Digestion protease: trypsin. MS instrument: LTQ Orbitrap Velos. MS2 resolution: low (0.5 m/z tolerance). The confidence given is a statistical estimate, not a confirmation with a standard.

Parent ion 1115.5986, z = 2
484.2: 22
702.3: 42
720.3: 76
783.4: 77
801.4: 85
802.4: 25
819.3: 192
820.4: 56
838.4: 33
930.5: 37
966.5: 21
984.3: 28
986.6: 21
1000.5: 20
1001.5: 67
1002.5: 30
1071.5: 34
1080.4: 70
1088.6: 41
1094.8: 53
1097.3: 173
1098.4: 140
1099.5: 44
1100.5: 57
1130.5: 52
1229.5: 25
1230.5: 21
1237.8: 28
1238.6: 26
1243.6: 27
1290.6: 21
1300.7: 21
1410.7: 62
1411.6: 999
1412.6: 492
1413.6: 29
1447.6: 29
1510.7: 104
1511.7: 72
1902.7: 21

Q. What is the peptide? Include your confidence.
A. AVFSDSLVPALEAFGLEGVFR[Label:13C(6)] - 0.99

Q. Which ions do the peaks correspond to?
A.
ion	m/z
y4	484.2
b7-H2O	702.3
b7	720.3
y7	783.4
b8-H2O	801.4
b8	819.3
b8+i	820.4
y8	930.5
y9	1001.5
y9+i	1002.5
b11	1100.5
y10	1130.5
b12	1229.5
b12+i	1230.5
y11	1243.6
b13	1300.7
y13	1411.6
y13+i	1412.6
b14	1447.6
y14	1510.7
y14+i	1511.7

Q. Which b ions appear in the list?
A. b7, b8, b11, b12, b13 and b14.